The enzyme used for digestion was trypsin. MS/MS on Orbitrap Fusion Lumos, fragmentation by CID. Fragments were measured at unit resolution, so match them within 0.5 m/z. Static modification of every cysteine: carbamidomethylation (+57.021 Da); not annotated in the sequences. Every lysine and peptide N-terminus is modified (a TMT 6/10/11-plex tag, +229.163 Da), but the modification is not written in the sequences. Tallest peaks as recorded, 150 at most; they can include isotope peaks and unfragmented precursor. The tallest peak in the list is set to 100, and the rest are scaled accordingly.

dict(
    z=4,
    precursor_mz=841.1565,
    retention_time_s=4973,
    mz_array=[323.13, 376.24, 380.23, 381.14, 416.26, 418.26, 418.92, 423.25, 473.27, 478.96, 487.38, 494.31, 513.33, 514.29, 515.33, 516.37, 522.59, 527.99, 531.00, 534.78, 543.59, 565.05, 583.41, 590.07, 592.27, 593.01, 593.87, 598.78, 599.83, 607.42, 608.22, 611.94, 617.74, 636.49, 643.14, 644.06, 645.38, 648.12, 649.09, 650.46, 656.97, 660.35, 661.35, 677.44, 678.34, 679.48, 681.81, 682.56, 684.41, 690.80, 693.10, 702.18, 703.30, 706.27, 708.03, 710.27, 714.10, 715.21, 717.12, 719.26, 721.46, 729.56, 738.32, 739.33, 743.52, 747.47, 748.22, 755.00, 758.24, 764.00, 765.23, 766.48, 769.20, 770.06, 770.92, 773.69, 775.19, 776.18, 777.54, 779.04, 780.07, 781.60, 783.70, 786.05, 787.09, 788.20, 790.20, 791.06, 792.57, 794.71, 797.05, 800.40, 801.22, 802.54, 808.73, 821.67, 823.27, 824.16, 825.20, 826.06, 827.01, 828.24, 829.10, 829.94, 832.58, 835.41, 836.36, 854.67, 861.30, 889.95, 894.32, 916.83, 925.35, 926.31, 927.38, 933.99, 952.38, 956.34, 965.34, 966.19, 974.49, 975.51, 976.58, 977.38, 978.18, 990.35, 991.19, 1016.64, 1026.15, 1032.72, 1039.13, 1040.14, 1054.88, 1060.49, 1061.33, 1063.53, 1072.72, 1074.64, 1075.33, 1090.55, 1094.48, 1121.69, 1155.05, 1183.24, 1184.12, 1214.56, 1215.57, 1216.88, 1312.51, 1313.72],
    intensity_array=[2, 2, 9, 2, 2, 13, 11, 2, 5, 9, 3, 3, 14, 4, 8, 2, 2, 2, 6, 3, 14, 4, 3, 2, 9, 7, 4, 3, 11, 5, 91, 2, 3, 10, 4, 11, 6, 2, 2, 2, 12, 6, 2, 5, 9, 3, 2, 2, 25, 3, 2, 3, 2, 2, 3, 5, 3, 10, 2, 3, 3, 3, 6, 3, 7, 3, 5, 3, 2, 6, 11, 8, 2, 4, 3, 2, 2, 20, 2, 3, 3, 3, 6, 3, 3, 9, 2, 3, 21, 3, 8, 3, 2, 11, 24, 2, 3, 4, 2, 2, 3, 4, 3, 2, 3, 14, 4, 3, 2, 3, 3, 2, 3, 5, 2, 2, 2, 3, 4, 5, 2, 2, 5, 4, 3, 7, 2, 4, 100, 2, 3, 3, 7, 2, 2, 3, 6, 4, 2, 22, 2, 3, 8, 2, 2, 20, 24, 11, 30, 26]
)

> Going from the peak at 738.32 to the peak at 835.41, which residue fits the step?
The gap comes to 97.09. The residue that fits is proline (P), residue mass 97.05.

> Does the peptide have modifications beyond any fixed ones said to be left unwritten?
Yes (phosphorylation on S5).

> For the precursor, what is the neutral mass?
A neutral mass of 3360.597 Da follows from (m/z − 1.00728) × 4.

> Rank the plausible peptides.
SVVES[+79.9663]DQEEPPGLEAAEAPGPQPPQPLQR
ID confidence: highly likely

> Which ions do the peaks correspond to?
ion	m/z
y4	513.33
y6	738.32
y7	835.41
y7^2+	418.26
y9	1060.49
y21^2+	1090.55
y22^2+	1155.05
b3	515.33
b6	926.31
b8^2+	592.27
b9^2+	656.97
b22-H3PO4^2+	1215.57
y11^2+ or b9-H3PO4^2+	608.22
y11 or b9-H3PO4	1214.56
b9 or b23^2+	1312.51
y4 isotope	514.29
b3 isotope	516.37
y6 isotope	739.33
y7 isotope	836.36
b6 isotope	927.38

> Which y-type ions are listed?
y4, y6, y7, y9, y21 and y22.

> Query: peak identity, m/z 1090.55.
The ion y21^2+ accounts for m/z 1090.55: the last 21 residues (EPPGLEAAEAPGPQPPQPLQR), charge 2+.

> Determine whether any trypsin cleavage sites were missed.
Missed cleavages: none.